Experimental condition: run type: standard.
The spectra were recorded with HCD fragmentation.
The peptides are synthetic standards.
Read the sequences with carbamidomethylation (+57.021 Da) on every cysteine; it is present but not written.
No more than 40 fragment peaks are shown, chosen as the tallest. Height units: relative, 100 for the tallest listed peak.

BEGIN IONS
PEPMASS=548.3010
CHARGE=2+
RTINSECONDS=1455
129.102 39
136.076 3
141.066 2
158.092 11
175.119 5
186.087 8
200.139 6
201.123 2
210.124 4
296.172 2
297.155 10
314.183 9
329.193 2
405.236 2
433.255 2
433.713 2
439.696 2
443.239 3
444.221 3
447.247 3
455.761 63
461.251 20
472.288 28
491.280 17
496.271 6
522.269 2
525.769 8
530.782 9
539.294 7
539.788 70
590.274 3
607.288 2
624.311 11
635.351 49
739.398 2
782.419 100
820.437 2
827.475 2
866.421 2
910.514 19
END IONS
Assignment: NAKFYPVTR - secure
Elemental formula: C51H78N14O13
Calculated mass: 1094.5873 Da
Precursor error: +0.2 ppm
Matched intensity: 84%
Bonds covered: 7 of 8
Stretches of unproven order: P6-V7
Peak annotations: 136.08 imm(Y), 158.09 a2, 175.12 y1, 186.09 b2, 200.14 int(AK), 201.12 int(VT), 296.17 b3-H2O, 297.16 b3-NH3, 314.18 b3, 433.26 a4, 443.24 b4-H2O, 444.22 b4-NH3, 447.25 y7-NH3 2+, 455.76 y7 2+, 461.25 b4, 472.29 y4, 491.28 y8 2+, 539.29 precursor-H2O 2+, 539.79 precursor-NH3 2+, 607.29 b5-NH3, 624.31 b5, 635.35 y5, 782.42 y6, 820.44 b7, 910.51 y7